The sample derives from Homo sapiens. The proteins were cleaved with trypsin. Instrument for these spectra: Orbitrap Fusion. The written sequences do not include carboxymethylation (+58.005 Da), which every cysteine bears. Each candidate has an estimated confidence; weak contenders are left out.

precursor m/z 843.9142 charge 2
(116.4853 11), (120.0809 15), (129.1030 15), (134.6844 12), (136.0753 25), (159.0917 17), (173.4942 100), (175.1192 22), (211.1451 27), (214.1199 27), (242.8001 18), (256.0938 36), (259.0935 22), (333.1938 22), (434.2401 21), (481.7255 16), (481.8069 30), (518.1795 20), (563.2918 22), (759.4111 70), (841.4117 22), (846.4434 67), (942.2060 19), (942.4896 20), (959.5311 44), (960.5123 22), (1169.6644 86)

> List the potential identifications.
GSEEDPLLSPVETWK
Probability: 0.99

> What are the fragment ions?
y1-H2O 129.1030
W immonium 159.0917
int PL 211.1451
b3-H2O 256.0938
int EE 259.0935
y2 333.1938
y3 434.2401
b5 518.1795
y4 563.2918
y6 759.4111
b8 841.4117
y7 846.4434
y8-NH3 942.4896
y8 959.5311
y10 1169.6644